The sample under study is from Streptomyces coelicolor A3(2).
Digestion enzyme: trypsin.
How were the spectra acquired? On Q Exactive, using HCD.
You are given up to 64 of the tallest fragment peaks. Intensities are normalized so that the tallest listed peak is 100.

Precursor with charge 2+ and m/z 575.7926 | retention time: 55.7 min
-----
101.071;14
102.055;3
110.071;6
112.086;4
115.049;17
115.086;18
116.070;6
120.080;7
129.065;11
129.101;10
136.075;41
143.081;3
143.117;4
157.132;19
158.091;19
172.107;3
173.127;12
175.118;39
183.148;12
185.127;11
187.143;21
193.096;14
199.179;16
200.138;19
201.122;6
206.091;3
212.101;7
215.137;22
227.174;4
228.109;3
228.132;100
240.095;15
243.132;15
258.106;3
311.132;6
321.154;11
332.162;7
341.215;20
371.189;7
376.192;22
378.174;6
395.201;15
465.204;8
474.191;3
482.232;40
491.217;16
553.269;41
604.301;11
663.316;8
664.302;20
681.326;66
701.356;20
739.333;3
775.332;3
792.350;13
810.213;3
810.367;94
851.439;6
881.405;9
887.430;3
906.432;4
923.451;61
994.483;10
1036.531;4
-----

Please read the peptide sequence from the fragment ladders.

From precursor m/z 575.7926 and charge 2+, the neutral mass comes to 1149.571 Da.

y ladder (C-terminus first), start = water + proton (19.018):
y1 175.118: +156.100 = R
y3 395.201: +220.083 = perhaps G + Y (order unknown)
y4 482.232: +87.031 = S
y5 553.269: +71.037 = A
y6 681.326: +128.057 = Q
y7 810.367: +129.041 = E
y8 923.451: +113.084 = L/I
y9 1036.531: +113.080 = L/I
What remains between the final y ion and the whole peptide (MH+)? 114.05 = tentatively N, or G + G

b series, reading in from the N-terminus, initial value a proton (1.007):
b 115.049: +114.042 = tentatively N, or G + G
b 228.132: +113.083 = L/I
b 341.215: +113.083 = L/I

Result: [gap 114.042]LLEQAS[gap 220.083]R, incomplete where a mass is shown. Read L as L or I.

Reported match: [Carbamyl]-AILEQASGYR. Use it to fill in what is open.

114.042 Da is [Carbamyl]-A, whose residues add up to 114.043.
220.083 Da is GY, whose residues add up to 220.085.
Peptide mass: 1149.578 Da (calculated).

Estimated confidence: 90%
Assignments:
101.07 Q immonium
102.06 E immonium
112.09 R-NH3 immonium
115.05 b(1)
136.08 Y immonium
158.09 y(1)-NH3
175.12 y(1)
199.18 internal-IL-CO
200.14 a(2)
215.14 internal-LE-CO
227.17 internal-IL
228.13 b(2)
240.10 internal-EQ-H2O
243.13 internal-LE
258.11 internal-EQ
321.15 y(2)-NH3
332.16 y(6)-H2O²⁺
341.22 b(3)
371.19 internal-LEQ
378.17 y(3)-NH3
395.20 y(3)
465.20 y(4)-NH3
482.23 y(4)
553.27 y(5)
663.32 y(6)-H2O
664.30 y(6)-NH3
681.33 y(6)
792.35 y(7)-H2O
810.37 y(7)
906.43 y(8)-NH3
923.45 y(8)
1036.53 y(9)